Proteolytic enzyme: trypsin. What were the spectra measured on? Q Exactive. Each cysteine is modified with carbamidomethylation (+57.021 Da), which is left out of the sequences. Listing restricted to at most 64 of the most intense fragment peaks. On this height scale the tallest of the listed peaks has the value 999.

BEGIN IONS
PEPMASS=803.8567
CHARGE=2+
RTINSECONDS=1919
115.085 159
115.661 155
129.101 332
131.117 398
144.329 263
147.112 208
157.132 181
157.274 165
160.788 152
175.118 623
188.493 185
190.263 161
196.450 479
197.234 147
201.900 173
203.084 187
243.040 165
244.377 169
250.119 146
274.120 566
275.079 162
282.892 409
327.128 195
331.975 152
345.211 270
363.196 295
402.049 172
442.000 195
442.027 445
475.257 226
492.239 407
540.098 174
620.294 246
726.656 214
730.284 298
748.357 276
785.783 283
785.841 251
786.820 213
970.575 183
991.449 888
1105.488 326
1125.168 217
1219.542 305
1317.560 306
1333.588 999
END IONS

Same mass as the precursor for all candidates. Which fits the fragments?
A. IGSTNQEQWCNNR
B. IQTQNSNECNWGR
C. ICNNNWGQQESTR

Answer: C

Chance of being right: 99%
Ion assignments:
175.118  y1+
274.120  b2+
363.196  y3+
492.239  y4+
620.294  y5+
748.357  y6+
991.449  y8+
1105.488  y9+
1219.542  y10+
1333.588  y11+